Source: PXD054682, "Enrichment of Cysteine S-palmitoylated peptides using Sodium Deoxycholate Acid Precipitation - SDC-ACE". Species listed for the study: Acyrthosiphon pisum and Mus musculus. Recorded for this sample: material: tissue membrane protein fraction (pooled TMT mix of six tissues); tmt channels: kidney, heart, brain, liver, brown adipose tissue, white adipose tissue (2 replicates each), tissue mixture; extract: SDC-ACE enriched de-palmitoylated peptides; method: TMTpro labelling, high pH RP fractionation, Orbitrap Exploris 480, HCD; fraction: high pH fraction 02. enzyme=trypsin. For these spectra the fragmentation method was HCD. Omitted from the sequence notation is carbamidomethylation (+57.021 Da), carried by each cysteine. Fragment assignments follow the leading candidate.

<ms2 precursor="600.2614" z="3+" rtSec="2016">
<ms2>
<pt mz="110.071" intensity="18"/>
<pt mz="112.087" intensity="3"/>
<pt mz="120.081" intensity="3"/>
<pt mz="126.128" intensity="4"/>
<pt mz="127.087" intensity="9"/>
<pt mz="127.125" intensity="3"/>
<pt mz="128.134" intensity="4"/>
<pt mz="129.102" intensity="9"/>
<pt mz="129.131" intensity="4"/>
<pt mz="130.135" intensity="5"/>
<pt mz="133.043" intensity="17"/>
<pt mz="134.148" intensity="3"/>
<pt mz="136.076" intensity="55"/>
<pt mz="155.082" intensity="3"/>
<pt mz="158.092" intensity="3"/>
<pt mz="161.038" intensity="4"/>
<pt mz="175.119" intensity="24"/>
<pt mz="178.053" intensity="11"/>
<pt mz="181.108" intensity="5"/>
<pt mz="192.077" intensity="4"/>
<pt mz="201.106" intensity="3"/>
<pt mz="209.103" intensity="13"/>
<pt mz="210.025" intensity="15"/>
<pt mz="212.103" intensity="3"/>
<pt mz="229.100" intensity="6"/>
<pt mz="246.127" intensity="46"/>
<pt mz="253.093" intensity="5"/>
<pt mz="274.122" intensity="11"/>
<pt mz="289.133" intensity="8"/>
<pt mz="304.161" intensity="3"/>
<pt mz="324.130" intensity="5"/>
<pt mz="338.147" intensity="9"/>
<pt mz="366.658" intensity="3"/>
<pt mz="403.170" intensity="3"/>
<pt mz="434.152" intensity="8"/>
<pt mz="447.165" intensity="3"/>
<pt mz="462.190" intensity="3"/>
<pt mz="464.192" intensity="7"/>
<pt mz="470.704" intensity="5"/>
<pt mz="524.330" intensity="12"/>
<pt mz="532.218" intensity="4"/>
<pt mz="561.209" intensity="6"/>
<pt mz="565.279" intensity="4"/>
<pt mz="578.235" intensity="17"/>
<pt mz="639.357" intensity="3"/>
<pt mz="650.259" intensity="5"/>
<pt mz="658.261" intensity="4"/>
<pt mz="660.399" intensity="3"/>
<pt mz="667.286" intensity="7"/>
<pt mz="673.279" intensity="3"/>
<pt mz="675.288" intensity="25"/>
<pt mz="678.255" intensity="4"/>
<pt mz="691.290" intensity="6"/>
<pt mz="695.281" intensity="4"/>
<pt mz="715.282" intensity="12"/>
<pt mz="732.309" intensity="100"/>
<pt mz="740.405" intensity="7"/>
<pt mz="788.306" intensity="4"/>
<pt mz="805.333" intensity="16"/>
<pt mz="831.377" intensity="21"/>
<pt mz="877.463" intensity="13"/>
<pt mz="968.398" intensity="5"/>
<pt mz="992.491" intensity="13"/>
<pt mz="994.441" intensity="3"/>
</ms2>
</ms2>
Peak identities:
175.119  y1
304.161  y2
464.192  y3
578.235  y4
675.288  y5
338.147  y5++
732.309  y6
366.658  y6++
831.377  y7
994.441  y8
274.122  b2
434.152  b3
691.290  b5
805.333  b6
403.170  b6++
968.398  b7
158.092  y1-NH3
447.165  y3-NH3
561.209  y4-NH3
658.261  y5-NH3
715.282  y6-NH3
673.279  b5-H2O
788.306  b6-NH3
133.043  a1
246.127  a2
127.087  internal GP-CO
155.082  internal GP
212.103  internal PN
289.133  internal CK
532.218  internal CKEN
112.087  immonium R-NH3
136.076  immonium Y
Top hit: CICKENYVGPNCER
Est. probability: 99%
Runners-up: none
Chemical formula: C72H115N23O25S3
Precursor mass error: +1.5 ppm
Source protein: Laminin subunit alpha-4 (Lama4, P97927)
Residues: 155-168
Protein's organism: Mus musculus
Observed mass: 1797.762 Da